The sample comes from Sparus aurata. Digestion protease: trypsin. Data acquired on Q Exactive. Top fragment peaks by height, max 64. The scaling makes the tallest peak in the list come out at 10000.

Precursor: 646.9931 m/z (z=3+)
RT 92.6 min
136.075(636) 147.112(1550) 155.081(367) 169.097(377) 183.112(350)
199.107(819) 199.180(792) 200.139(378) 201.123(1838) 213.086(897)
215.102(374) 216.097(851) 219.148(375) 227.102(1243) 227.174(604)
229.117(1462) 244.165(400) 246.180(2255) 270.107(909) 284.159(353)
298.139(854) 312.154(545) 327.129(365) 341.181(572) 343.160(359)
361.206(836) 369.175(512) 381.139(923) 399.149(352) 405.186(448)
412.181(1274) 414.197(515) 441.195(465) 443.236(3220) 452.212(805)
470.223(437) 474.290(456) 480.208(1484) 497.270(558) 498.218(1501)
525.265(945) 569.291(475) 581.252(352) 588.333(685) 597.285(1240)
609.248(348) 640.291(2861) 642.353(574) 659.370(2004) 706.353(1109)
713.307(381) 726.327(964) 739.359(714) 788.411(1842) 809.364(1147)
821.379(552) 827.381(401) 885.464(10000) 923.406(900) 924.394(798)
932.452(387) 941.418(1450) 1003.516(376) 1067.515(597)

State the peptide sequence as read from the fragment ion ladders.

The uncharged mass of the precursor at m/z 646.9931 (3+) is 1937.957 Da.

y series, read from the C-terminus, starting from water plus a proton (19.018):
y1 147.112: +128.094 = K
y2 246.180: +99.068 = V
y3 361.206: +115.026 = D
y4 474.290: +113.084 = L/I
y5 588.333: +114.043 = N
y6 659.370: +71.037 = A
y7 788.411: +129.041 = E
y8 885.464: +97.053 = P
End of the y ladder to MH+: 1053.50 = a gap, left open

The b series goes from the N-terminus, and its starting value is a proton (1.007):
b2 229.117: +228.110 = a mass that would fit D + L/I, or E + V, or M + P
b 498.218: +269.101 = a gap, left open
b 597.285: +99.067 = V
b 726.327: +129.042 = E
b 827.381: +101.054 = T
b 941.418: +114.037 = N

From b 941.418, y 885.464 and the neutral mass: 113.09 = L/I

Combined: [gap 228.110][gap 269.101]VETNLPEANLDVK. These steps give only the mass of each gap. Any L could be I.

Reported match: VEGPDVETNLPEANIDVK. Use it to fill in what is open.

- VE: calculated 228.111, observed 228.110
- GPD: calculated 269.101, observed 269.101
Peptide mass: 1937.958 Da (calculated).

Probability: 99%
Fragment ions: 147.112: y1 | 155.081: internal GP | 199.107: internal PE-CO | 201.123: a2 | 213.086: internal PD | 215.102: internal DV | 216.097: internal TN | 227.102: internal PE | 229.117: b2 | 246.180: y2 | 270.107: internal GPD | 298.139: internal PEA | 312.154: internal PDV | 343.160: internal NID | 361.206: y3 | 369.175: internal GPDV | 399.149: internal EGPD | 412.181: internal PEAN | 414.197: internal ANID | 441.195: internal PDVE | 443.236: y8(2+) | 470.223: a5 | 474.290: y4 | 480.208: b5-H2O | 498.218: b5 | 525.265: internal PEANI | 569.291: a6 | 588.333: y5 | 597.285: b6 | 640.291: internal PEANID | 659.370: y6 | 726.327: b7 | 788.411: y7 | 809.364: b8-H2O | 827.381: b8 | 885.464: y8 | 923.406: b9-H2O | 924.394: b9-NH3 | 941.418: b9